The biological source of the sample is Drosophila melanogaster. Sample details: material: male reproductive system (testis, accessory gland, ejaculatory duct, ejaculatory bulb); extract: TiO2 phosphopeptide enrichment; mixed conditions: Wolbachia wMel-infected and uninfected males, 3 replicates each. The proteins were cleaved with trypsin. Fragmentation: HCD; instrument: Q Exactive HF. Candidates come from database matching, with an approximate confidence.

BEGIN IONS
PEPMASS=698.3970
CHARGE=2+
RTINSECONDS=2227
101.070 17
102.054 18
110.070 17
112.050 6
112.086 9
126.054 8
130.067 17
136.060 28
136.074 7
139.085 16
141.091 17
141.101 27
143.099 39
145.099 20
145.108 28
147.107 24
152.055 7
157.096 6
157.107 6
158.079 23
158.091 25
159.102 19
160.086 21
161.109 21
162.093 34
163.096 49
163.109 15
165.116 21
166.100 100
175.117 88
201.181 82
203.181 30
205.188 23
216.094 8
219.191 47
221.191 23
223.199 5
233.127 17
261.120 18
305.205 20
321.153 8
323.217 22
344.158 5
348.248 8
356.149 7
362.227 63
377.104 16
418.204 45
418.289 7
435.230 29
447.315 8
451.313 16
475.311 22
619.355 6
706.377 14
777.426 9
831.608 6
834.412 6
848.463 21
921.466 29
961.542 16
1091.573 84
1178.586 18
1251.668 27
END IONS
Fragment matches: 175.117 -> y1 +R | 435.230 -> y3 +PY | 619.355 -> y5 +AL | 706.377 -> y6 +S | 921.466 -> y8 +SQ | 362.227 -> b1 +[iTRAQ8plex]-G | 475.311 -> b2 +I | 777.426 -> b5 +SQS | 848.463 -> b6 +A | 961.542 -> b7 +L | 157.107 -> y1-H2O | 158.091 -> y1-NH3 | 321.153 -> y2-NH3 | 418.204 -> y3-NH3 | 447.315 -> a2 | 101.070 -> imm Q | 112.086 -> imm R-NH3 | 136.074 -> imm Y
First choice: [iTRAQ8plex]-GISQSALPYR [very strong]
Modifications: an iTRAQ 8-plex tag on the N-terminus | Formula: C55[13C]7H102N17[15N]O18 | Mass error: -2.2 ppm | Explained intensity: 28% | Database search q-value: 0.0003 | Protein: Small ribosomal subunit protein uS15 (RpS13, Q03334) | Residues: 10-19 | Order not shown by the fragments: S3-Q4, P8-Y9